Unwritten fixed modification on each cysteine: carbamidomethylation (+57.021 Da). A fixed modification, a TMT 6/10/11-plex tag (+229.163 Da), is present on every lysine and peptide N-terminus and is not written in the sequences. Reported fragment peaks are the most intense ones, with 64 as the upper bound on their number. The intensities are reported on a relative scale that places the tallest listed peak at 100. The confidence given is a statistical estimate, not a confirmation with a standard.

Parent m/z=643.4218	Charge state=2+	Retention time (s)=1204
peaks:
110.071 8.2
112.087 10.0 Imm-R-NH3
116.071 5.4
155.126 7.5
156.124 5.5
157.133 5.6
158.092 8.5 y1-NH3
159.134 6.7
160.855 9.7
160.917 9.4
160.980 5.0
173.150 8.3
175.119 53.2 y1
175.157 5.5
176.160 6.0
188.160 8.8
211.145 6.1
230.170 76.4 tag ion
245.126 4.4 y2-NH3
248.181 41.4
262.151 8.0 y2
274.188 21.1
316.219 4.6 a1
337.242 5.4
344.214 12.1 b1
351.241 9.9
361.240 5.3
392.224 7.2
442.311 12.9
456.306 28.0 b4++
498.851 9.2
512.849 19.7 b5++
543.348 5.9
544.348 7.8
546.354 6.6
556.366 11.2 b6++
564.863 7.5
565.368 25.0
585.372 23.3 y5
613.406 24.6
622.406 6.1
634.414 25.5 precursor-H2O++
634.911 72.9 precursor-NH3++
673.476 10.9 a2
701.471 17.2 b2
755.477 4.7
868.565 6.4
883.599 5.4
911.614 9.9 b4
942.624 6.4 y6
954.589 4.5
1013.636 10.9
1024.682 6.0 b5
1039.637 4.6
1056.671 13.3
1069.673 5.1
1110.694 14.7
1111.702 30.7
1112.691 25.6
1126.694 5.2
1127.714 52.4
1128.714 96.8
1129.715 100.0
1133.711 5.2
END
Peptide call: NKPLISR
Estimated confidence: probable
PTMs: only the fixed ones; Formula: C52[13C]8H106N14[15N]2O14; Theoretical neutral mass: 1284.8284 Da; Precursor error: +0.5 ppm; Backbone bonds with an ion: 5 of 6; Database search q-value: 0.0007; Neutral mass: 1284.829 Da; Order taken from the database: P3-L4

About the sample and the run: Biological source: Homo sapiens. Peptides were produced with trypsin as the protease. Mass spectrometer: Q Exactive. Fragmentation method: HCD.